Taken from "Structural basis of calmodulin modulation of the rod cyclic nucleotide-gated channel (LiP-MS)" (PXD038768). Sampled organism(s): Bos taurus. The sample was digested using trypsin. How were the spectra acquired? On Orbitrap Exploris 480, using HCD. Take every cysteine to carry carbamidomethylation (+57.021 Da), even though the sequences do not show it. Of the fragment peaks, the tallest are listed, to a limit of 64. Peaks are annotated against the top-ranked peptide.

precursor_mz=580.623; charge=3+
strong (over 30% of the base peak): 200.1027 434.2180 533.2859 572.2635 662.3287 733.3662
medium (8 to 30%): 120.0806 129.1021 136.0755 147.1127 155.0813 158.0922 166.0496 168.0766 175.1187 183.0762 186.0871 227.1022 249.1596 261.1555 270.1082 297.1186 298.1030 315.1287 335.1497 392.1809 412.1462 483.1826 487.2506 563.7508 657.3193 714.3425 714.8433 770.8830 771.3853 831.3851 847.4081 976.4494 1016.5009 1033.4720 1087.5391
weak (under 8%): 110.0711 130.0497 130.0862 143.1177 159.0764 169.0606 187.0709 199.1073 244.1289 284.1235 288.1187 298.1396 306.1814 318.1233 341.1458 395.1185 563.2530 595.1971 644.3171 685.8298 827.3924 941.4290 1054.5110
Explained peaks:
* 200.1027 = b2
* 183.0762 = b2-NH3
* 129.1021 = y1-H2O
* 487.2506 = y4
* 261.1555 = y2
* 771.3853 = y15++ iso1
* 714.8433 = y14++ iso1
* 714.3425 = y14++
* 1016.5009 = y9
* 770.8830 = y15++
* 831.3851 = y7
* 657.3193 = y12++
* 147.1127 = y1
* 1087.5391 = y10
* 341.1458 = int. PEN
* 284.1235 = int. GPE
* 685.8298 = y13++
* 298.1396 = int. PEA
* 130.0862 = y1-NH3
* 244.1289 = y4++
Proposed peptides:
- AQLGGPEAGKSEQPENK 99%
Formula: C72H118N22O28; Theoretical neutral mass: 1738.8486 Da; Matched intensity: 30%; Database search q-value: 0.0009; Protein: Heat shock protein beta-1 (HSPB1, Q3T149); Taxon: Bos taurus; Precursor neutral mass: 1738.847 Da; Residues the ladder does not order: A1-Q2, P6-E7, G9-K10, S11-Q13, P14-E15
Another precursor seems to contribute: QGENAEVVCR [z=2] - y1 175.1187, b2 186.0871, b3 315.1287, y2 335.1497, y3 434.2180, y4 533.2859, y5 662.3287, y6 733.3662, b8 827.3924, y7 847.4081, y8 976.4494, y9 1033.4720